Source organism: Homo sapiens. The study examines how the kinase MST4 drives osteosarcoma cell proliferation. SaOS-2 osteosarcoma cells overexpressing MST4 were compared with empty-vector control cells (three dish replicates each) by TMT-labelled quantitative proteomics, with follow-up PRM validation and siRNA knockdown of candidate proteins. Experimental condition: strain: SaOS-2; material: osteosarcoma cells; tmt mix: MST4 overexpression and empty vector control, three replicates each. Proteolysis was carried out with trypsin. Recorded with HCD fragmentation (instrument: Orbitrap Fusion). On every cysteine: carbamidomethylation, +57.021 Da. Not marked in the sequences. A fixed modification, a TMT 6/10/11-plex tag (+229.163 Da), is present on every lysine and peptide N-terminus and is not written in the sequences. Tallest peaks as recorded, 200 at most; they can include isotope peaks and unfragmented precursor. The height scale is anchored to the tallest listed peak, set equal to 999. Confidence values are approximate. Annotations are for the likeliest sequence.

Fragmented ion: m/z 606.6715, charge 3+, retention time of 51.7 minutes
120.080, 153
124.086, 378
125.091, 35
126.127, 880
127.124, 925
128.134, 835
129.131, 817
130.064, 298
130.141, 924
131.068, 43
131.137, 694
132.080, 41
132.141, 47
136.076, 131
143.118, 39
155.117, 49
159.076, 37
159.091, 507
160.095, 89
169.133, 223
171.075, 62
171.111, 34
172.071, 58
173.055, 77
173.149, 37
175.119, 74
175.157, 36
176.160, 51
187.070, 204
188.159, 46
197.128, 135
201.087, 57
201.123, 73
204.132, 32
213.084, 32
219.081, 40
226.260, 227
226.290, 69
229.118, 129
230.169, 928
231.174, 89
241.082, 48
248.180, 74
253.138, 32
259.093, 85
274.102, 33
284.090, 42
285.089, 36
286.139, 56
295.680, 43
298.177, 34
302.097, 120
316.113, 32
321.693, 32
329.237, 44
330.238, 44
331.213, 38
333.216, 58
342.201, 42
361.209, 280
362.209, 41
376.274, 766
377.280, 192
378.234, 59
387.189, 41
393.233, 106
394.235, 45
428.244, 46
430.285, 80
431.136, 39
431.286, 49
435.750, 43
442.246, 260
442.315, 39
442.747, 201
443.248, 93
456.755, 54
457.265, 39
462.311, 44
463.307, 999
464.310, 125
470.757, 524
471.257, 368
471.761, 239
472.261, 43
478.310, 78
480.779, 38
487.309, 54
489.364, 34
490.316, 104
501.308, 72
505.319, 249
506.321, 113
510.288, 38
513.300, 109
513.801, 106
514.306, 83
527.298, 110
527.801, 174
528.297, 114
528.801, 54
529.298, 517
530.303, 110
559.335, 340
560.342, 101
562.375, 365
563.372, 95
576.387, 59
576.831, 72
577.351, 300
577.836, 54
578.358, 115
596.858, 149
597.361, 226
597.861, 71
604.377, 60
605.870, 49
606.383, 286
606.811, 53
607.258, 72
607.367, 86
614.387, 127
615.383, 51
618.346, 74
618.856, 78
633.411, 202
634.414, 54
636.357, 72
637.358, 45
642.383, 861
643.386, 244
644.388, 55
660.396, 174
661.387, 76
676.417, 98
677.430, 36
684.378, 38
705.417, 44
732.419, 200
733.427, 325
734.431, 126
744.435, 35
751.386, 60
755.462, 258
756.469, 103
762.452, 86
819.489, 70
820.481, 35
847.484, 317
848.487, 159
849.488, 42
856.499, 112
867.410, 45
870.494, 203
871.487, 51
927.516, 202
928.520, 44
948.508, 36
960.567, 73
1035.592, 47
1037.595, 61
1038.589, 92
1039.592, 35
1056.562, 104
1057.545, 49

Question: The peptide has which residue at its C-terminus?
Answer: Lysine (K)

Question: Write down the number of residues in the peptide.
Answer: 13 amino acid residues.

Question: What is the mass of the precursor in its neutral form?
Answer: Mass (neutral) 1816.993 Da, computed as (m/z − 1.00728) × 3.

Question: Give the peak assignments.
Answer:
376.274	y1
463.307	y2
562.375	y3
633.411	y4
762.452	y5
361.209	b1
529.298	b3
642.383	b4
755.462	b5
870.494	b6
927.516	b7
1056.562	b8
636.357	y10-18^2
333.216	a1
501.308	a3
614.387	a4
286.139	LDG internal
302.097	DGE internal
316.113	GEE internal
342.201	ILD internal
387.189	EAVS internal
510.288	PAILD internal
230.169	whole tag
126.127	reporter
127.124	reporter
128.134	reporter
129.131	reporter
130.141	reporter
131.137	reporter
132.141	reporter+i
231.174	whole tag+i
362.209	b1+i
377.280	y1+i
464.310	y2+i
530.303	b3+i
634.414	y4+i
643.386	b4+i
644.388	b4+2i
756.469	b5+i
928.520	b7+i

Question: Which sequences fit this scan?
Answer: MPAILDGEEAVSK (secure)

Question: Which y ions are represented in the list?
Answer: y1, y2, y3, y4 and y5.

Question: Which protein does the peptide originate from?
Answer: Abasic site processing protein HMCES (HMCES, Q96FZ2), residues 213 to 225.

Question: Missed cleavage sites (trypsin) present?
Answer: Count: 0.

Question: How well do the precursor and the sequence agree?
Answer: Referenced to the computed m/z of 606.6743, the error is -4.6 ppm.